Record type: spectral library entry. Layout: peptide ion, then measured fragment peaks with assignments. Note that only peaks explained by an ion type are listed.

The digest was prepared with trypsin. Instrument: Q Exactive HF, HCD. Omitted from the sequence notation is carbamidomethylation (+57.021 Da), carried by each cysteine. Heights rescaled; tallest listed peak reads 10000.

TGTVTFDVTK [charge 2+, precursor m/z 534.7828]
967.503 1155 y9, 949.502 241 y9-18, 910.489 1322 y8, 809.439 2825 y7, 803.395 300 b8-18,
710.372 10000 y6, 704.330 470 b7-18, 692.366 472 y6-18, 609.324 2854 y5, 475.255 856 y9-18(2+),
463.216 1733 int(VTFD), 462.256 2063 y4, 446.742 873 y8-18(2+), 442.231 273 b5-18, 364.150 3054 int(TFD),
362.171 293 int(FDV), 347.228 1982 y3, 341.182 969 b4-18, 316.153 418 int(DVT), 260.124 2084 b3,
258.145 316 int(GTV), 248.160 3225 y2, 242.113 2920 b3-18, 240.134 496 int(GTV-18), 232.130 432 a3,
230.150 615 y2-18, 159.076 3625 b2, 147.113 2269 y1, 131.082 1436 a2, 130.086 814 y1-17,
129.102 1624 y1-18, 120.081 493 F immonium
Reliability: firm

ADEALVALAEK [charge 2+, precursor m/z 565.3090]
943.548 2373 y9, 925.538 481 y9-18, 743.466 6884 y7, 630.382 10000 y6, 531.314 8758 y5,
500.238 885 b5, 472.242 540 a5, 460.276 4051 y4, 429.198 874 int(DEAL), 397.284 631 int(LVAL),
387.150 2660 b4, 385.209 1199 int(ALAE), 369.142 1025 b4-18, 355.234 2059 int(ALVA), 347.192 5108 y3,
329.182 508 y3-18, 316.114 7394 b3, 314.169 1320 int(EAL), 298.103 1604 b3-18, 296.162 759 int(EAL-18),
288.119 503 a3, 284.196 2667 int(ALV), 276.155 6739 y2, 258.144 5169 y2-18, 256.165 1177 int(ALA),
187.071 9426 b2, 159.076 4625 a2, 147.113 4453 y1, 130.086 2066 y1-17, 129.102 2698 y1-18
Reliability: firm